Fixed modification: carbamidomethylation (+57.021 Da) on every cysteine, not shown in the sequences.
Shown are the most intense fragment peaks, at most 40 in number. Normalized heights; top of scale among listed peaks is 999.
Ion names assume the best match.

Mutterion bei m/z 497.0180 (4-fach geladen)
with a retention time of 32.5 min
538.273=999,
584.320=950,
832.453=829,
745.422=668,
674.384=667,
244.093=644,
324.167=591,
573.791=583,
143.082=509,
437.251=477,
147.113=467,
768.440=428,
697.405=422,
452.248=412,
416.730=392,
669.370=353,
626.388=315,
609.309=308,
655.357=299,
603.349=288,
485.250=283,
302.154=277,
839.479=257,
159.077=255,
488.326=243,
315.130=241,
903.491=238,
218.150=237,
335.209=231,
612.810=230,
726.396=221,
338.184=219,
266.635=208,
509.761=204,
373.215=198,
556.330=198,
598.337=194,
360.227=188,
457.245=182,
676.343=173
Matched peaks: 147.11 is y(1); 218.15 is y(2); 360.23 is y(4); 603.35 is y(6); 674.38 is y(7); 745.42 is y(8); 373.22 is y(8)^2; 832.45 is y(9); 416.73 is y(9)^2; 903.49 is y(10); 452.25 is y(10)^2; 509.76 is y(11)^2; 538.27 is y(12)^2; 573.79 is y(13)^2; 609.31 is y(14)^2; 324.17 is b(3); 437.25 is b(4); 584.32 is b(5); 697.41 is b(6); 768.44 is b(7); 839.48 is b(8); 143.08 is internal AA; 159.08 is internal AS; 244.09 is internal AGD; 315.13 is internal AAGD; 338.18 is internal SHI; 485.25 is internal SHIF
Putative peptide: VSHIFIAAAGDASAADKAAAK
Posterior probability: 99%
Not ruled out: nothing close
Modifications: none; Monoisotopic mass: 1984.0378 Da; Error: +2.6 ppm; Matched intensity: 79%; Cleavages seen: 16 of 20; Neutral mass: 1984.043 Da; Stretches of unproven order: V1-H3, D16-K17

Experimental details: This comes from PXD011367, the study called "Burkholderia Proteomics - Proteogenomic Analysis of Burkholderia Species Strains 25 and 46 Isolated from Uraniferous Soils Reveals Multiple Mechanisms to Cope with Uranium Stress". The biological source of the sample is Burkholderia sp. H5.7(2011). Conditions of this sample: strain: SRS-46; genome: SAMN08567954; material: cells; treatment: untreated (no uranium); dose: 0 µM uranium; time: 1 day; medium: 4 M medium with 0.04% yeast extract. The proteins were cleaved with trypsin. Instrument: Q Exactive.